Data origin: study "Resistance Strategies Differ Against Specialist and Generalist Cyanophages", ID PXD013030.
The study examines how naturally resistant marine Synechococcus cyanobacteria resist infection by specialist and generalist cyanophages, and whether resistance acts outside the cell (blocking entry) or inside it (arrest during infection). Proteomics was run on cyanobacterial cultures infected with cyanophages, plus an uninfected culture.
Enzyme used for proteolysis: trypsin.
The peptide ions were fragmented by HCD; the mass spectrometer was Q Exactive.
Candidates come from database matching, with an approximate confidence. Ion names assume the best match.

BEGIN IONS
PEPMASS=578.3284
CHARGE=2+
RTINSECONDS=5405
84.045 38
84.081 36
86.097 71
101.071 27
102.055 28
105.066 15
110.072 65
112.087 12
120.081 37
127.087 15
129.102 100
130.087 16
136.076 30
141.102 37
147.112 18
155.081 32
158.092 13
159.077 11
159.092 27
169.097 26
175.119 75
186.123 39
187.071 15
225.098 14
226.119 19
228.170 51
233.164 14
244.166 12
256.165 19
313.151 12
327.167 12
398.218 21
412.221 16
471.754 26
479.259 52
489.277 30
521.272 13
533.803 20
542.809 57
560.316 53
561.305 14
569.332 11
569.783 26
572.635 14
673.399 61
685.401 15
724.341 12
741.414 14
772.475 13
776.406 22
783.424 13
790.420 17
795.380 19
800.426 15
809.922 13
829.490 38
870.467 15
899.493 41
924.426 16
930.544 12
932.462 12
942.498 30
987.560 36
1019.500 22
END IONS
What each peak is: 175.119: y1; 489.277: y5; 560.316: y6; 673.399: y7; 772.475: y8; 829.490: y9; 930.544: y10; 987.560: y11; 542.809: y12(2+); 169.097: b2; 226.119: b3; 327.167: b4; 158.092: y1-NH3; 533.803: y12-H2O(2+); 141.102: a2; 313.151: PGTG internal; 412.221: PGTGV internal; 86.097: imm L/I; 112.087: imm R-NH3
Possible identities:
1) APGTGVIAGGSIR [high, 99%]
Modified residues: none
Elemental formula: C49H86N16O16
Bond coverage: 9 of 12
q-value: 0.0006
Specificity: one end was not made by the enzyme
Residues whose order the peaks leave open: G9-I12